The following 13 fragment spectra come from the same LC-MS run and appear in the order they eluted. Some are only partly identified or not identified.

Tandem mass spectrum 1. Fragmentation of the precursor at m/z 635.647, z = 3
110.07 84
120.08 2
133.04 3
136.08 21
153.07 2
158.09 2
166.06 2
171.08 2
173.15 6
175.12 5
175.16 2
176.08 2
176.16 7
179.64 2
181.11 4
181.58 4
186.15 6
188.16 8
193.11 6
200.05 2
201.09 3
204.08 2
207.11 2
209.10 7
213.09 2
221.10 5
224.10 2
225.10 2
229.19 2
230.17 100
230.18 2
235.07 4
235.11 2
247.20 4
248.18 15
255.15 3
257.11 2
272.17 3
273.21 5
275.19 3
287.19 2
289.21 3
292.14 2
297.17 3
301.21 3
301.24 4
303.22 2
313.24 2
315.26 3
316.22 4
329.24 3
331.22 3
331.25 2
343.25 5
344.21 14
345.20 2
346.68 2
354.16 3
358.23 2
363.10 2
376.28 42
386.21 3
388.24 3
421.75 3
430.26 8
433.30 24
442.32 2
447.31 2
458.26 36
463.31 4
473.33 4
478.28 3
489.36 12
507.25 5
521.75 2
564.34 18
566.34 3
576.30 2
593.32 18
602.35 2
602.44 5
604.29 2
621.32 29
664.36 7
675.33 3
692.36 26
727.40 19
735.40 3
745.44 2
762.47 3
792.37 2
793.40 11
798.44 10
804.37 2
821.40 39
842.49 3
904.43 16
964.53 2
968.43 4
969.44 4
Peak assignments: 376.28 -> y1 | 433.30 -> y2 | 564.34 -> y3 | 727.40 -> y4 | 798.44 -> y5 | 344.21 -> b1 | 458.26 -> b2 | 621.32 -> b3 | 692.36 -> b4 | 821.40 -> b5 | 968.43 -> b6 | 604.29 -> b3-NH3 | 675.33 -> b4-NH3 | 804.37 -> b5-NH3 | 904.43 -> b6-CH4SO | 316.22 -> a1 | 430.26 -> a2 | 593.32 -> a3 | 664.36 -> a4 | 793.40 -> a5 | 181.11 -> HA-CO internal | 201.09 -> AE internal | 207.11 -> YA-CO internal | 209.10 -> HA internal | 235.11 -> YA internal | 110.07 -> imm H | 136.08 -> imm Y | 230.17 -> cleaved tag | 969.44 -> b6 isotope
Proposed peptide: (tmt)-NNYAEM(ox)HAYMGK(tmt) picked at isotope +2 [99%]

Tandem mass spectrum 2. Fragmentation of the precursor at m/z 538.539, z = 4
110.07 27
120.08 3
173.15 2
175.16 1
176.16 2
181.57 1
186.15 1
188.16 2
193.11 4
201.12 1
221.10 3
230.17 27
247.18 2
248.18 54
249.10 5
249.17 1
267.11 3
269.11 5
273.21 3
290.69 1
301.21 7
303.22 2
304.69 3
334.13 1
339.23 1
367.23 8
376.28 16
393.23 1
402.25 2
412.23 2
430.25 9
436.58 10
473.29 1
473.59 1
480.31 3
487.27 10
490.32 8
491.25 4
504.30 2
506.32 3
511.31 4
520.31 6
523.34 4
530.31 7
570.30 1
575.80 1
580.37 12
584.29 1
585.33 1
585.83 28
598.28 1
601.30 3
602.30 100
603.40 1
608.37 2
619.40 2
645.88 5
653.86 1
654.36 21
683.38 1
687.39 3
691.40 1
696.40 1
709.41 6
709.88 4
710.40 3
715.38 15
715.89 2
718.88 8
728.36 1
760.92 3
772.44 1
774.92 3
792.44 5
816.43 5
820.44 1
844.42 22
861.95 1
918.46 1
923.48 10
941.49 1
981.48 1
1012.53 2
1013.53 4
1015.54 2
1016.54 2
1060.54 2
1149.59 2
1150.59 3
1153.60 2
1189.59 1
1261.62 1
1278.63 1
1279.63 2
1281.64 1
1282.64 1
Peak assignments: no assignments
Proposed peptide: unknown

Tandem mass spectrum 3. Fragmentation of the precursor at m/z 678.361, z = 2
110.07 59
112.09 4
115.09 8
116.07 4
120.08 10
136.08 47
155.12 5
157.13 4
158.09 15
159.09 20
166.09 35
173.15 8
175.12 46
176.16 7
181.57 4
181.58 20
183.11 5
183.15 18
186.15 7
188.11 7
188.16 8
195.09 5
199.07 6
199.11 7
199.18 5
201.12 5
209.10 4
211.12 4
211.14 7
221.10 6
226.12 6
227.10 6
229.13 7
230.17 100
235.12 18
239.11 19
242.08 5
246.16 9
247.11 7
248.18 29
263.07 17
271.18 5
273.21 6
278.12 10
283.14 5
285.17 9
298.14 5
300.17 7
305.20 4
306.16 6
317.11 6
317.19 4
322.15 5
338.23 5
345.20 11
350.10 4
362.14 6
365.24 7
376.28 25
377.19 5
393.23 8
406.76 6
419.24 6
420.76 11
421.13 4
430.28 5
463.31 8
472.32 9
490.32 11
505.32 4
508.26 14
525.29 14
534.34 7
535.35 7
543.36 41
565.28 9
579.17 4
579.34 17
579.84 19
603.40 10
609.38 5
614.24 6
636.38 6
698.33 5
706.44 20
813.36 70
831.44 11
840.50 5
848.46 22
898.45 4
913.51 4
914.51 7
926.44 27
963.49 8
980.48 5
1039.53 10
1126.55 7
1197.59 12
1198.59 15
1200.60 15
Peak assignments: 175.12 -> y1 | 246.16 -> y2 | 317.19 -> y3 | 430.28 -> y4 | 543.36 -> y5 | 848.46 -> y7 | 963.49 -> y8 | 393.23 -> b1 | 508.26 -> b2 | 698.33 -> b3 | 813.36 -> b4 | 926.44 -> b5 | 1039.53 -> b6 | 158.09 -> y1-NH3 | 229.13 -> y2-NH3 | 300.17 -> y3-NH3 | 831.44 -> y7-NH3 | 365.24 -> a1 | 898.45 -> a5 | 421.13 -> DW(kyn)D internal | 112.09 -> imm R-NH3 | 136.08 -> imm Y | 159.09 -> imm W | 230.17 -> cleaved tag
Proposed peptide: (tmt)-YDW(kyn)DLLAAR [90%]

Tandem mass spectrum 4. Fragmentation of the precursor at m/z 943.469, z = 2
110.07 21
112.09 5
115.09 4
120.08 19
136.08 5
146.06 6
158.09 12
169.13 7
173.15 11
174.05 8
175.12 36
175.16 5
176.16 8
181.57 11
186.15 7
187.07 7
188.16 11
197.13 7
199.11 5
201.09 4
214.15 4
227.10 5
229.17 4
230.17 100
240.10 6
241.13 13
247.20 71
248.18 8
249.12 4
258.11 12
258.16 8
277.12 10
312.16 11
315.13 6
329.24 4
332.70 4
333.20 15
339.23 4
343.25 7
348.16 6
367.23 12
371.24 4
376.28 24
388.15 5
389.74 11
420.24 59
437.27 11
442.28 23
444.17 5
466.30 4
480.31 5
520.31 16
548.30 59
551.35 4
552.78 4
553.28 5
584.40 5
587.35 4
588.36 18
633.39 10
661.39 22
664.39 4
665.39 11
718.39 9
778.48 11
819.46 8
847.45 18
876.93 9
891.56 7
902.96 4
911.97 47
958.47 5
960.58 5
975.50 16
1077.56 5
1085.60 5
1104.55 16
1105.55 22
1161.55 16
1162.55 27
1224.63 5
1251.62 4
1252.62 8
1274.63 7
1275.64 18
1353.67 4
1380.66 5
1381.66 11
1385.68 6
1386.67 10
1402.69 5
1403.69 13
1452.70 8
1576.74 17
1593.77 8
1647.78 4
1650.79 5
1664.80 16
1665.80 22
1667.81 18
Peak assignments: 175.12 -> y1 | 420.24 -> b1 | 548.30 -> b2 | 661.39 -> b3 | 847.45 -> b5 | 975.50 -> b6 | 1104.55 -> b7 | 1251.62 -> b8 | 1380.66 -> b9 | 158.09 -> y1-NH3 | 258.16 -> y2-CH4SO | 371.24 -> y3-CH4SO | 442.28 -> y4-CH4SO | 1161.55 -> y10-CH4SO | 1274.63 -> y11-CH4SO | 1402.69 -> y12-CH4SO | 958.47 -> b6-NH3 | 520.31 -> a2 | 633.39 -> a3 | 819.46 -> a5 | 315.13 -> GEQ internal | 348.16 -> FEA internal | 444.17 -> GEQE internal | 112.09 -> imm R-NH3 | 120.08 -> imm F | 230.17 -> cleaved tag | 1105.55 -> b7 isotope
Proposed peptide: (tmt)-W(kyn)QIGEQEFEALM(ox)R [90%]

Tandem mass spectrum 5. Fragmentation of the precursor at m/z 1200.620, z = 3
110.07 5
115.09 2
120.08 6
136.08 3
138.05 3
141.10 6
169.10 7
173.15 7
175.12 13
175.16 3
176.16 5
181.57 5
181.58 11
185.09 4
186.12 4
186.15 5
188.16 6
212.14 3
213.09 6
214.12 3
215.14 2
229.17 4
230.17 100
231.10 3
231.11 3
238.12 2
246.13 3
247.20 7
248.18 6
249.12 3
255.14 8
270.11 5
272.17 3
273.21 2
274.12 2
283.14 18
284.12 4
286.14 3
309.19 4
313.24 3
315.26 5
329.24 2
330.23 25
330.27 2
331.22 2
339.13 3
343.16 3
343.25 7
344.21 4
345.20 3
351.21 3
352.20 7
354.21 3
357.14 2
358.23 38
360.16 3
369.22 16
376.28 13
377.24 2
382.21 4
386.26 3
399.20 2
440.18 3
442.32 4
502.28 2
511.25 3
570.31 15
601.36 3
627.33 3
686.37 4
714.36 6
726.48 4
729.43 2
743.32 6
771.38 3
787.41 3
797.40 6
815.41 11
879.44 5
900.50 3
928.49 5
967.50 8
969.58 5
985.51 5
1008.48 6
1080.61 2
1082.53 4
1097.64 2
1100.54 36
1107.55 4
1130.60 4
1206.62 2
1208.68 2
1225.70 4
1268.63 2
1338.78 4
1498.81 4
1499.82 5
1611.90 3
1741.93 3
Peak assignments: 175.12 -> y1 | 272.17 -> y2 | 369.22 -> y3 | 726.48 -> y4 | 969.58 -> y6 | 1097.64 -> y7 | 1225.70 -> y8 | 1338.78 -> y9 | 1498.81 -> y10 | 1611.90 -> y11 | 358.23 -> b1 | 570.31 -> b3 | 627.33 -> b4 | 714.36 -> b5 | 815.41 -> b6 | 928.49 -> b7 | 985.51 -> b8 | 1100.54 -> b9 | 1268.63 -> b11 | 255.14 -> y2-NH3 | 351.21 -> y3-H2O | 352.20 -> y3-NH3 | 1080.61 -> y7-NH3 | 1208.68 -> y8-NH3 | 797.40 -> b6-H2O | 967.50 -> b8-H2O | 1082.53 -> b9-H2O | 330.23 -> a1 | 686.37 -> a5 | 787.41 -> a6 | 900.50 -> a7 | 270.11 -> PDG internal | 283.14 -> PAN internal | 284.12 -> DPA internal | 286.14 -> LGD internal | 343.16 -> NVE internal | 357.14 -> PDGS internal | 382.21 -> PANV internal | 511.25 -> PANVE internal | 601.36 -> GWK(tmt) internal | 729.43 -> QGWK(tmt) internal | 120.08 -> imm F | 230.17 -> cleaved tag | 1499.82 -> y10 isotope
Proposed peptide: (tmt)-QPDGSTLGDPANVEFTEIC(cam)IQQGWK(tmt)PPR picked at isotope +1 [99%]

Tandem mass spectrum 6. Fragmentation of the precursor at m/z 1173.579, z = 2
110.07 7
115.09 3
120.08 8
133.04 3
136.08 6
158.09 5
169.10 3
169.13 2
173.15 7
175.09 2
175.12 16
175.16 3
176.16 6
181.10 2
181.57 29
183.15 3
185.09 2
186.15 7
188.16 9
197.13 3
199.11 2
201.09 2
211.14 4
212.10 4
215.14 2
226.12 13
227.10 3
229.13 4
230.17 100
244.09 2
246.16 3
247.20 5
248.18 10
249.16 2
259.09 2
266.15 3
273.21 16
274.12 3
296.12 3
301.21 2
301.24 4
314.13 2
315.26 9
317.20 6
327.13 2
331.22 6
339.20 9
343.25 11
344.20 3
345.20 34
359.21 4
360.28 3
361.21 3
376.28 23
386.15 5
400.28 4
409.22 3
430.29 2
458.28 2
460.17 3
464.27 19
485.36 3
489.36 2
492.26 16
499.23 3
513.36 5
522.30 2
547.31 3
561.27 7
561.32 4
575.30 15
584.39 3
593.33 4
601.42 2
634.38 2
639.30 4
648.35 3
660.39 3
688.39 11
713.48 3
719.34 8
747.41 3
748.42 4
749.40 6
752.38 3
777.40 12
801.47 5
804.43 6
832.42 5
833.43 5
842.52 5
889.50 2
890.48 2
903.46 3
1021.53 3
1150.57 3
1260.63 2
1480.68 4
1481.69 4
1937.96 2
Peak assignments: 175.12 -> y1 | 246.16 -> y2 | 409.22 -> y3 | 522.30 -> y4 | 747.41 -> y6 | 345.20 -> b1 | 492.26 -> b2 | 639.30 -> b3 | 752.38 -> b4 | 158.09 -> y1-NH3 | 229.13 -> y2-NH3 | 575.30 -> b3-CH4SO | 688.39 -> b4-CH4SO | 801.47 -> b5-CH4SO | 1260.63 -> b9-CH4SO | 317.20 -> a1 | 464.27 -> a2 | 339.20 -> PQL internal | 386.15 -> C(cam)PQ internal | 460.17 -> SNEE internal | 499.23 -> IC(cam)PQ internal | 120.08 -> imm F | 133.04 -> imm C(cam) | 136.08 -> imm Y | 230.17 -> cleaved tag | 748.42 -> y6 isotope
Proposed peptide: (tmt)-DFM(ox)LLSNEEIC(cam)PQLYAR picked at isotope +2 [95%]

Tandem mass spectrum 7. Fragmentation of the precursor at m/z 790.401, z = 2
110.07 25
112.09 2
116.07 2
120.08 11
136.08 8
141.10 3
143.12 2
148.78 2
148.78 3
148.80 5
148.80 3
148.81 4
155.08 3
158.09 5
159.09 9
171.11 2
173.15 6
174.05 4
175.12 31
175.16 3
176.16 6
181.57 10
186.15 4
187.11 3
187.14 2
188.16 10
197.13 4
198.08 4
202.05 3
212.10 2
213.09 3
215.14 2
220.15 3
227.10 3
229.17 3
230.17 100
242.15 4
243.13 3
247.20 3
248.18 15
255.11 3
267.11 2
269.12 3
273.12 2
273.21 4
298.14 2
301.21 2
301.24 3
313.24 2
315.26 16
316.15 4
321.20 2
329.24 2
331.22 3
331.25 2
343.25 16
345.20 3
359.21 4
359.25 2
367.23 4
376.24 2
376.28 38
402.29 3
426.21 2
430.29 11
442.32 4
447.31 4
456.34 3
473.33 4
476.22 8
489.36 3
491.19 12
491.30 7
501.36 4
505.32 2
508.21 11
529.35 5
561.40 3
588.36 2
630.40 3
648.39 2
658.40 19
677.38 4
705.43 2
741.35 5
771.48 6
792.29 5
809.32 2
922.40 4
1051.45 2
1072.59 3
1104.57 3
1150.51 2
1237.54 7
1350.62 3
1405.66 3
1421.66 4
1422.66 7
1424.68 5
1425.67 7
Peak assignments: 175.12 -> y1 | 508.21 -> y3 | 809.32 -> y5 | 922.40 -> y6 | 1051.45 -> y7 | 1150.51 -> y8 | 1237.54 -> y9 | 343.25 -> b1 | 430.29 -> b2 | 529.35 -> b3 | 658.40 -> b4 | 771.48 -> b5 | 1072.59 -> b7 | 158.09 -> y1-NH3 | 273.12 -> y2-NH3 | 491.19 -> y3-NH3 | 792.29 -> y5-NH3 | 315.26 -> a1 | 402.29 -> a2 | 501.36 -> a3 | 630.40 -> a4 | 298.14 -> SVE-H2O internal | 316.15 -> SVE internal | 112.09 -> imm R-NH3 | 159.09 -> imm W | 230.17 -> cleaved tag
Proposed peptide: (tmt)-LSVEIWDW(diox)DR [85%]

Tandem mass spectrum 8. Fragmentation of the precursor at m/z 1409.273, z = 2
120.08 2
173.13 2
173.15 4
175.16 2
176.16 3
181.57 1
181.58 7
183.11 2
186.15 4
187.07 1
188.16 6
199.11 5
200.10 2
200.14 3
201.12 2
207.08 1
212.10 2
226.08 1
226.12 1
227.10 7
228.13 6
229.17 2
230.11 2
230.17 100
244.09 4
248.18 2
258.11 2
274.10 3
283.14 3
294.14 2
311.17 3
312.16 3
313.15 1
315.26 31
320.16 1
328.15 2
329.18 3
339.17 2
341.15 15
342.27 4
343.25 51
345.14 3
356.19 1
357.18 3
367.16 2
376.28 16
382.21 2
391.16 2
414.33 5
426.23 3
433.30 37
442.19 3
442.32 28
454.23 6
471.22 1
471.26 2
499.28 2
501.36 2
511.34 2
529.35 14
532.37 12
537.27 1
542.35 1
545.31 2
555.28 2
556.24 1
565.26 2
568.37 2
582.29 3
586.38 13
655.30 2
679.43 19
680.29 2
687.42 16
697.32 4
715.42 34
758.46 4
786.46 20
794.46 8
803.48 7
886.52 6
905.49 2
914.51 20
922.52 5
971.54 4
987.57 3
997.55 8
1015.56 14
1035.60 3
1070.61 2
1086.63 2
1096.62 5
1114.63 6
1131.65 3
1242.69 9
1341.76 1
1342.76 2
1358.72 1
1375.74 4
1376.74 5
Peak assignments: 376.28 -> y1 | 433.30 -> y2 | 532.37 -> y3 | 679.43 -> y4 | 794.46 -> y5 | 922.52 -> y6 | 1035.60 -> y7 | 1375.74 -> y10 | 343.25 -> b1 | 442.32 -> b2 | 529.35 -> b3 | 586.38 -> b4 | 715.42 -> b5 | 786.46 -> b6 | 914.51 -> b7 | 1015.56 -> b8 | 1114.63 -> b9 | 1242.69 -> b10 | 1341.76 -> b11 | 905.49 -> y6-NH3 | 1358.72 -> y10-NH3 | 511.34 -> b3-H2O | 568.37 -> b4-H2O | 997.55 -> b8-H2O | 1096.62 -> b9-H2O | 315.26 -> a1 | 414.33 -> a2 | 501.36 -> a3 | 687.42 -> a5 | 758.46 -> a6 | 886.52 -> a7 | 987.57 -> a8 | 1086.63 -> a9 | 173.13 -> TV-CO internal | 183.11 -> TV-H2O internal | 187.07 -> GE internal | 199.11 -> TP internal | 200.10 -> AQ internal | 200.14 -> VQ-CO internal | 201.12 -> TV internal | 212.10 -> QT-H2O internal | 226.08 -> EN-H2O internal | 227.10 -> PE internal | 228.13 -> VQ internal | 230.11 -> QT internal | 244.09 -> EN internal | 258.11 -> GEA internal | 274.10 -> SGE internal | 311.17 -> QTV-H2O internal | 328.15 -> TPE internal | 329.18 -> QTV internal | 339.17 -> ENL-H2O internal | 341.15 -> PEN internal | 345.14 -> SGEA internal | 356.19 -> NLQ internal | 357.18 -> ENL internal | 391.16 -> QDF internal | 426.23 -> QVTP internal | 442.19 -> TPEN internal | 454.23 -> PENL internal | 471.22 -> NLQD internal | 582.29 -> PENLQ internal | 697.32 -> PENLQD internal | 120.08 -> imm F | 230.17 -> cleaved tag | 1342.76 -> b11 isotope | 1376.74 -> y10 isotope
Proposed peptide: (tmt)-IVSGEAQTVQVTPENLQDFVGK(tmt) [99%]

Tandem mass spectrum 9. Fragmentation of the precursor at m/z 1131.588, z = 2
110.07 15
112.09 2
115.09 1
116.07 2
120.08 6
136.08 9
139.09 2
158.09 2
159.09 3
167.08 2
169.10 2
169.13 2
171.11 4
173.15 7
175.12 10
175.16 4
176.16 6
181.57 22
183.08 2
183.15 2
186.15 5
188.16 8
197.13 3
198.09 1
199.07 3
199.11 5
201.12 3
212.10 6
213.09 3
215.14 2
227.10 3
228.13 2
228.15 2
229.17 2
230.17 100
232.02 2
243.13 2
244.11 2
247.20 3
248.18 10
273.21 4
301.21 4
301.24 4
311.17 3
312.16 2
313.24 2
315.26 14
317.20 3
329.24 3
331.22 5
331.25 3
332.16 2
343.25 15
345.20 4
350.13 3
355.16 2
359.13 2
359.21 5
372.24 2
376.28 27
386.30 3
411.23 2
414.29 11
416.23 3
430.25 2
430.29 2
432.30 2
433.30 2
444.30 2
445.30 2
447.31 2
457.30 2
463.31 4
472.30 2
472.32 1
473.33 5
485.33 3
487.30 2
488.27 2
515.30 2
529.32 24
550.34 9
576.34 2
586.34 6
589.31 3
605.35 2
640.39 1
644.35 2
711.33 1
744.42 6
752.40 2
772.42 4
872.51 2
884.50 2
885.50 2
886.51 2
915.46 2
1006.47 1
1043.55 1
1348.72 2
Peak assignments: 376.28 -> y1 | 463.31 -> y2 | 550.34 -> y3 | 752.40 -> y5 | 915.46 -> y6 | 343.25 -> b1 | 414.29 -> b2 | 529.32 -> b3 | 586.34 -> b4 | 772.42 -> b5 | 885.50 -> b6 | 445.30 -> y2-H2O | 315.26 -> a1 | 386.30 -> a2 | 744.42 -> a5 | 350.13 -> YGE internal | 359.13 -> N(deam)GW internal | 136.08 -> imm Y | 159.09 -> imm W | 230.17 -> cleaved tag | 886.51 -> b6 isotope
Proposed peptide: (tmt)-LAN(deam)GWIYGEIYSDSSK(tmt) [99%]

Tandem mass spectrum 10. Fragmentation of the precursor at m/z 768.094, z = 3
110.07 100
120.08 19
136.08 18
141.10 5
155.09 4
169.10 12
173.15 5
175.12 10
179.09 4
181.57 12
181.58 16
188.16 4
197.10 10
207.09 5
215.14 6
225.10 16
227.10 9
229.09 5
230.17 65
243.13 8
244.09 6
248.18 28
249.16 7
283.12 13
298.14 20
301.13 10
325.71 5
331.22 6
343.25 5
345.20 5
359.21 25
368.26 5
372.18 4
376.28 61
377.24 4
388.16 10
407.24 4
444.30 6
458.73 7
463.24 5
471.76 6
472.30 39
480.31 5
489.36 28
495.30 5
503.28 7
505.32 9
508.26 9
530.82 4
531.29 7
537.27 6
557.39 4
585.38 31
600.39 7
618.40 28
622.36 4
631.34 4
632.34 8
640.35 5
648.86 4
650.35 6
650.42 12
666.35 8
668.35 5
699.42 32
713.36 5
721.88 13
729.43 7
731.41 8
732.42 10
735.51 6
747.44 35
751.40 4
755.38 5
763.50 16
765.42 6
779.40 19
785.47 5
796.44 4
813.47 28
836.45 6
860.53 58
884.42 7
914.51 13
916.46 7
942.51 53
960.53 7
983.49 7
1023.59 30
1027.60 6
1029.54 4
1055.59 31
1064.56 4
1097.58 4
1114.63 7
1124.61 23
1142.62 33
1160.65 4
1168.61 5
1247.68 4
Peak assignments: no assignments
Proposed peptide: unassigned

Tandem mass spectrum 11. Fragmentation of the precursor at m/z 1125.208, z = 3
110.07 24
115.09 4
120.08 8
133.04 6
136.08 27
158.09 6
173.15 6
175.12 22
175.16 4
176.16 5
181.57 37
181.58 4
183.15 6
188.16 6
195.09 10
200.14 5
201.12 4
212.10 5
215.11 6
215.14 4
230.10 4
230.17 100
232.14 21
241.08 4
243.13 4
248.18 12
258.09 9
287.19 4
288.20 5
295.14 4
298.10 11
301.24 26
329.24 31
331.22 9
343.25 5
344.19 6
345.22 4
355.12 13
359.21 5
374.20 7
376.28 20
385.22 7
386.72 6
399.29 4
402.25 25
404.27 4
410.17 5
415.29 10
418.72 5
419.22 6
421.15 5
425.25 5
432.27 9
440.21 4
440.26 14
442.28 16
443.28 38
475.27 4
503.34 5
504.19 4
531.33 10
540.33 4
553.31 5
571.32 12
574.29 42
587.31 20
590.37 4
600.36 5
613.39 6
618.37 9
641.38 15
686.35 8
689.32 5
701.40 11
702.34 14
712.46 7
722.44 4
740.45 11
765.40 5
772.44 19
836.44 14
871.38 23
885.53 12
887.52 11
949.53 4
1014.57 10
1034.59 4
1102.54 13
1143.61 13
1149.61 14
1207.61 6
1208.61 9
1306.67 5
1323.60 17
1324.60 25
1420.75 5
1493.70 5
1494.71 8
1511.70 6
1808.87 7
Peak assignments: 175.12 -> y1 | 288.20 -> y2 | 402.25 -> y3 | 574.29 -> y5 | 689.32 -> y6 | 1323.60 -> y11 | 1493.70 -> y13 | 331.22 -> b1 | 432.27 -> b2 | 531.33 -> b3 | 618.37 -> b4 | 765.40 -> b5 | 836.44 -> b6 | 949.53 -> b7 | 1207.61 -> b9 | 158.09 -> y1-NH3 | 385.22 -> y3-NH3 | 600.36 -> b4-H2O | 701.40 -> b5-CH4SO | 772.44 -> b6-CH4SO | 885.53 -> b7-CH4SO | 1014.57 -> b8-CH4SO | 1143.61 -> b9-CH4SO | 1306.67 -> b10-CH4SO | 404.27 -> a2 | 503.34 -> a3 | 590.37 -> a4 | 355.12 -> C(cam)HG internal | 421.15 -> PC(cam)Y internal | 110.07 -> imm H | 133.04 -> imm C(cam) | 136.08 -> imm Y | 230.17 -> cleaved tag | 1208.61 -> b9 isotope | 1324.60 -> y11 isotope | 1494.71 -> y13 isotope
Proposed peptide: (tmt)-TTVSM(ox)ALEEYLVC(cam)HGIPC(cam)YTLDGDNIR picked at isotope +1 [99%]

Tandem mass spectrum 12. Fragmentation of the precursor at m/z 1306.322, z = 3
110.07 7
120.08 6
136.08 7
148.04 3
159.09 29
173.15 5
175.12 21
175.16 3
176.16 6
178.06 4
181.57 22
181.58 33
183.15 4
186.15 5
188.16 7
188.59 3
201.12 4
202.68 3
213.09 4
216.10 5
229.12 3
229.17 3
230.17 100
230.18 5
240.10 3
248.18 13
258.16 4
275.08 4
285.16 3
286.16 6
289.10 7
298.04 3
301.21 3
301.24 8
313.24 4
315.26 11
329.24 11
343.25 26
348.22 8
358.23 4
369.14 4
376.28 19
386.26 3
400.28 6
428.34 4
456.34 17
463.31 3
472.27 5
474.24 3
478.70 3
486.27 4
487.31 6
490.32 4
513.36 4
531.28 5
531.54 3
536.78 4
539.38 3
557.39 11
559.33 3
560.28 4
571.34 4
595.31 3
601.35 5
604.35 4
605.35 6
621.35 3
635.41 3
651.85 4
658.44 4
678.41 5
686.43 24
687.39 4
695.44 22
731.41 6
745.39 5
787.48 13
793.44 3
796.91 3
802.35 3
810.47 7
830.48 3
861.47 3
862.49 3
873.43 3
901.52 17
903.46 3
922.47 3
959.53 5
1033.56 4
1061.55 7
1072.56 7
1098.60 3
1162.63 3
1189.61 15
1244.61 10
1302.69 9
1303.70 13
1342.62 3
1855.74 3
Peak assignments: 175.12 -> y1 | 695.44 -> y3 | 348.22 -> y3^2 | 810.47 -> y4 | 1072.56 -> y6 | 536.78 -> y6^2 | 1244.61 -> y8 | 343.25 -> b1 | 456.34 -> b2 | 557.39 -> b3 | 686.43 -> b4 | 787.48 -> b5 | 901.52 -> b6 | 1061.55 -> b7 | 1189.61 -> b8 | 1302.69 -> b9 | 678.41 -> y3-NH3 | 793.44 -> y4-NH3 | 1342.62 -> y9-NH3 | 539.38 -> b3-H2O | 315.26 -> a1 | 428.34 -> a2 | 658.44 -> a4 | 1033.56 -> a7 | 285.16 -> QGV internal | 120.08 -> imm F | 136.08 -> imm Y | 159.09 -> imm W | 230.17 -> cleaved tag | 1303.70 -> b9 isotope
Proposed peptide: (tmt)-LITETNC(cam)QLWVVEEQGVSQIDGDFDDYK(tmt)R picked at isotope +1 [99%]

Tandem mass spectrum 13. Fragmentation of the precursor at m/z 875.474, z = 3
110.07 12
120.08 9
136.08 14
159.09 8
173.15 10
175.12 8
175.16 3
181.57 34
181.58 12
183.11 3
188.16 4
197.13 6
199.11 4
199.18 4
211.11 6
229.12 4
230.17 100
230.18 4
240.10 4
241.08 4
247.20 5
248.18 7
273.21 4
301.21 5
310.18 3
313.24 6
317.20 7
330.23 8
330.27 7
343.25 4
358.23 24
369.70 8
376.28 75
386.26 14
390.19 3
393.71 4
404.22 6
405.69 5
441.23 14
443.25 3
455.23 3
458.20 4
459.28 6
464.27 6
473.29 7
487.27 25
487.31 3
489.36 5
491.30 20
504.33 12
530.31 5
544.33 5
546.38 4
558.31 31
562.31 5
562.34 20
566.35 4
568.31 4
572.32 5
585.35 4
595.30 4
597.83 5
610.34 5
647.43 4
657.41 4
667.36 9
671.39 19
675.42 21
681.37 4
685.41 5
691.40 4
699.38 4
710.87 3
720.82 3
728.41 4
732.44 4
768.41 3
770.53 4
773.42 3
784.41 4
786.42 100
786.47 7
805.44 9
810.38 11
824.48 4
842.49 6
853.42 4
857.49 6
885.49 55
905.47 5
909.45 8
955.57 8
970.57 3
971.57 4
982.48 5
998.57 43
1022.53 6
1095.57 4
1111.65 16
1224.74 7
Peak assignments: no assignments
Proposed peptide: no peptide assigned

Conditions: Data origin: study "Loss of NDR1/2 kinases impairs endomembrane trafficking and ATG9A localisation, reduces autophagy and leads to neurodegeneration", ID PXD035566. Species sampled: Mus musculus. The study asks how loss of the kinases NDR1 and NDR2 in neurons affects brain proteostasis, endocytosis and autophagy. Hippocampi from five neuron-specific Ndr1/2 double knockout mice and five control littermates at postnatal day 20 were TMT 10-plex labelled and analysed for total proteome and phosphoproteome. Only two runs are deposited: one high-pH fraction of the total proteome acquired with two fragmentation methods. Sample details: strain: C57BL/6J background; material: hippocampus; time: postnatal day 20; extract: total proteome (phospho-enrichment flow-through), high-pH reversed-phase fraction; tmt mix: 5 control and 5 Ndr1/2 double knockout hippocampi; fraction: high-pH fraction 4. The sample was digested using trypsin. The instrument was Orbitrap Eclipse, and the fragmentation method was HCD.